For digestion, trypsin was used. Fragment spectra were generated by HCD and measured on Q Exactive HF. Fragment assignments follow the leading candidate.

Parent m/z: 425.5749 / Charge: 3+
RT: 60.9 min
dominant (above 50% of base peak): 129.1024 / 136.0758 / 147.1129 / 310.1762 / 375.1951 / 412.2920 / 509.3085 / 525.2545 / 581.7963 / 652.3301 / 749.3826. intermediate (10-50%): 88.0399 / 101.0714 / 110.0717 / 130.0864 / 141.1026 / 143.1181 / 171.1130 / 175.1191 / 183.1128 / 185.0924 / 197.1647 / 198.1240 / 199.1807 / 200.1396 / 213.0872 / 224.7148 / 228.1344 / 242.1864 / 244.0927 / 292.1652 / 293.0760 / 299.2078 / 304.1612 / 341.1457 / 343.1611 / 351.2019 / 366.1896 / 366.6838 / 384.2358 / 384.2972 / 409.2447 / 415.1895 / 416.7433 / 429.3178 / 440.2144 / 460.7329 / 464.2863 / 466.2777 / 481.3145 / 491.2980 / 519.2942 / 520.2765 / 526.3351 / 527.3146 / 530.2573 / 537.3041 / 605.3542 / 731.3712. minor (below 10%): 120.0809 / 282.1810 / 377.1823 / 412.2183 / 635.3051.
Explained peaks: 88.04 [D immonium] | 101.07 [Q immonium] | 129.10 [y1-H2O] | 130.09 [y1-NH3] | 136.08 [Y immonium] | 141.10 [b3-H2O++] | 143.12 [internal LG-CO] | 147.11 [y1] | 171.11 [internal LG] | 185.09 [internal PD-CO] | 200.14 [internal LN-CO] | 213.09 [internal PD] | 228.13 [internal LN] | 242.19 [b2] | 244.09 [internal DQ] | 282.18 [b3-NH3] | 292.17 [y2-H2O] | 299.21 [b3] | 310.18 [y2] | 341.15 [internal PDQ] | 343.16 [internal DQV] | 366.19 [y6-H2O++] | 366.68 [y6-NH3++] | 375.20 [y6++] | 384.30 [a4] | 409.24 [y3] | 412.29 [b4] | 440.21 [internal LNPD] | 509.31 [b5-NH3] | 519.29 [y4-H2O] | 520.28 [y4-NH3] | 526.34 [b5] | 537.30 [y4] | 635.31 [y5-NH3] | 652.33 [y5] | 731.37 [y6-H2O] | 749.38 [y6]
Possible peptides: {"KLGLNPDQVYK": "99%"}
PTMs: none | Monoisotopic mass: 1273.7030 Da | Mass error: -0.1 ppm | Matched intensity: 70% | Backbone bonds with an ion: 9 of 10 | Order taken from the database: K1-L2